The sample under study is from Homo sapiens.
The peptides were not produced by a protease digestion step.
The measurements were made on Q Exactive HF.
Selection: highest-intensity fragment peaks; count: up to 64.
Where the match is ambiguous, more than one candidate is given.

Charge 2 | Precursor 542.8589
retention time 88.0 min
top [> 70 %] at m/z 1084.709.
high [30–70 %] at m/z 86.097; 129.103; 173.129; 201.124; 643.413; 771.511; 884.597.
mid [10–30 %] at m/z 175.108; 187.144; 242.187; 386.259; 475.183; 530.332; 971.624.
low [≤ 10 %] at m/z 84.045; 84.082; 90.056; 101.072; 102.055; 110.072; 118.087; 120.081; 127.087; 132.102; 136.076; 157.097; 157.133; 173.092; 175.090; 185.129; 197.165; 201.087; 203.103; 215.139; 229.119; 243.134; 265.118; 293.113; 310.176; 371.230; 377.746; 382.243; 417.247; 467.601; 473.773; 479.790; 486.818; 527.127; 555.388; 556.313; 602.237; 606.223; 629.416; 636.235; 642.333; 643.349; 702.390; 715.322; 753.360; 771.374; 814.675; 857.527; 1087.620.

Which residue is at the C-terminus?
L/I, that is, leucine or isoleucine.

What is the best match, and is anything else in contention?
#1 TVIKLIERL | high

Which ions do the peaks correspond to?
132.102 = y1 | 417.247 = y3 | 530.332 = y4 | 643.413 = y5 | 771.511 = y6 | 386.259 = y6^2 | 884.597 = y7 | 201.124 = b2 | 555.388 = b5 | 377.746 = y6-17^2 | 173.129 = a2 | 1084.709 = prec | 215.139 = internal-IE-28 | 242.187 = internal-IK | 243.134 = internal-IE | 84.045 = imm. E-18 | 84.082 = imm. K-17 | 86.097 = imm. L/I | 102.055 = imm. E

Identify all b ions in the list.
b2 and b5.